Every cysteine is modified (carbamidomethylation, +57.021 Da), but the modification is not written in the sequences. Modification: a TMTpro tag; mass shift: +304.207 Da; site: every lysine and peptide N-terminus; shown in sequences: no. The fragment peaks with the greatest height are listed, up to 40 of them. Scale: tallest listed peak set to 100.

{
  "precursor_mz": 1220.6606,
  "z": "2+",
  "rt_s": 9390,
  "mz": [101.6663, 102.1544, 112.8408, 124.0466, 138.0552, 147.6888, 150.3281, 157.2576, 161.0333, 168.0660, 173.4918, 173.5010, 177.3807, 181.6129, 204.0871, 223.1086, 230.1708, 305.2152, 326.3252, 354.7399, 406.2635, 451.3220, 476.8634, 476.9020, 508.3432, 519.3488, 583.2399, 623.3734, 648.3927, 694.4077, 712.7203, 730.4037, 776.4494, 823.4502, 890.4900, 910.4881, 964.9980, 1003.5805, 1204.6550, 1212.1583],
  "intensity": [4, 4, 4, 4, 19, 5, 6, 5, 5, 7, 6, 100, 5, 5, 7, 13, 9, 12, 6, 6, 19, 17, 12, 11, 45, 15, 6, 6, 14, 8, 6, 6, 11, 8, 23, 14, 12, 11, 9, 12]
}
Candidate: TIEQNLSNINVSEADGK
Estimated confidence: 99%
Bonds covered: 13 of 16; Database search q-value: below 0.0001; Protein's organism: Mus musculus; Precursor neutral mass: 2439.307 Da; Order taken from the database: S7-N8, I9-V11
Peak identities: 508.3432 [y2] | 890.4900 [b5] | 406.2635 [b1] | 451.3220 [y1] | 519.3488 [b2] | 910.4881 [y6] | 648.3927 [b3] | 1212.1583 [parent-17^2] | 305.2152 [intact tag] | 776.4494 [b4] | 1003.5805 [b6] | 1204.6550 [b8] | 694.4077 [y4] | 823.4502 [y5] | 623.3734 [y3]

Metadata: The sample comes from Mus musculus. The digest was prepared with trypsin. MS instrument: Orbitrap Fusion | fragmentation: HCD.